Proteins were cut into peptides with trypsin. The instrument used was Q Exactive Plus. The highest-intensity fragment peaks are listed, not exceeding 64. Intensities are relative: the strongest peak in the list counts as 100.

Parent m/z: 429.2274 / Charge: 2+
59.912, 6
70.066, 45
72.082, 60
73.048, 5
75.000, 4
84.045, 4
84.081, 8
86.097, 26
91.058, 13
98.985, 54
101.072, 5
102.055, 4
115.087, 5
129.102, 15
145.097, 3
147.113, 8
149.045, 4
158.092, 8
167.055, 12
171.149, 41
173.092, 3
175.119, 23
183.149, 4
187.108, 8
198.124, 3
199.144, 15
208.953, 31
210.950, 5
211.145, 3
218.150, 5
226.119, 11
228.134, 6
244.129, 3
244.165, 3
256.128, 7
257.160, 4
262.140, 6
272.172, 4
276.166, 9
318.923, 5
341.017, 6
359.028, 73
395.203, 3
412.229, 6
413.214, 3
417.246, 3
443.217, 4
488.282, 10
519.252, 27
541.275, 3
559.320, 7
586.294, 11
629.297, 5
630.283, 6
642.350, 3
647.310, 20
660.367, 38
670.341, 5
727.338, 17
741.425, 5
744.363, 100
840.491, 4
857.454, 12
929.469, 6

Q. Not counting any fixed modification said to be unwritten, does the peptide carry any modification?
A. No, none.

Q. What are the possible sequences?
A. IPQGGETR, 98%

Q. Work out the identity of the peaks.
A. 744.363 [y7], 70.066 [Imm-P], 519.252 [y5], 86.097 [Imm-L/I], 175.119 [y1], 647.310 [y6], 727.338 [y7-NH3], 276.166 [y2], 158.092 [y1-NH3], 630.283 [y6-NH3], 629.297 [y6-H2O], 101.072 [Imm-Q], 84.045 [Imm-E-H2O], 102.055 [Imm-E], 183.149 [a2], 211.145 [b2]

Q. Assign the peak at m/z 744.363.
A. The peak at m/z 744.363 is assigned to y7, which represents the last 7 residues (PQGGETR), charge 1+.

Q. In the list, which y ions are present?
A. y1, y2, y5, y6 and y7.

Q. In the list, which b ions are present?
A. b2.